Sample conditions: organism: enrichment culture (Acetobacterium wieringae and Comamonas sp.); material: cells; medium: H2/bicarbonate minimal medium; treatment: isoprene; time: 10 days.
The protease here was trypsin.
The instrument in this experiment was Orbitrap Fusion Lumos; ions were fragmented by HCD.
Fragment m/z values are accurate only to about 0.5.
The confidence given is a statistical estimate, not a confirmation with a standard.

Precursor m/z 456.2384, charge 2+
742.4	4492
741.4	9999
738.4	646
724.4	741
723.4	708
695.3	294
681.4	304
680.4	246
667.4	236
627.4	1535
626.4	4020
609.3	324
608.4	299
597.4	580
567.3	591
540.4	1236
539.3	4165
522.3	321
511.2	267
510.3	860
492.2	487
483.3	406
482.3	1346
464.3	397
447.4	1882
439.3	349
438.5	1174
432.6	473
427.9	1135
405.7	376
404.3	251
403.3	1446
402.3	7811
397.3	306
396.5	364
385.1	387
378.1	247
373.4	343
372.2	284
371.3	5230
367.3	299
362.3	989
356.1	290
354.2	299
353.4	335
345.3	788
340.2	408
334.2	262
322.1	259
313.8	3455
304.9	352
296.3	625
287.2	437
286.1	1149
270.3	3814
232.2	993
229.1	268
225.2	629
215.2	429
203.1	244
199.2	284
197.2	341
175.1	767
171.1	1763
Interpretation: GIDSHGIGR (prob. 0.99)
Mods: none
Formula: C37H62N14O13
Calculated monoisotopic mass: 910.4621 Da
Precursor mass error: +0.2 ppm
Explained intensity: 81%
Backbone bonds with an ion: 8 of 8
Measured neutral mass: 910.462 Da
Ion assignments: 171.1: b2, 175.1: y1, 215.2: y2-NH3, 232.2: y2, 270.3: y5²⁺, 286.1: b3, 313.8: y6²⁺, 345.3: y3, 362.3: y7-H2O²⁺, 371.3: y7²⁺, 402.3: y4, 403.3: y4 isotope, 427.9: y8²⁺, 447.4: precursor-H2O²⁺, 492.2: b5-H2O, 510.3: b5, 511.2: b5 isotope, 522.3: y5-NH3, 539.3: y5, 540.4: y5 isotope, 567.3: b6, 608.4: y6-H2O, 609.3: y6-NH3, 626.4: y6, 627.4: y6 isotope, 680.4: b7, 723.4: y7-H2O, 724.4: y7-NH3, 741.4: y7, 742.4: y7 isotope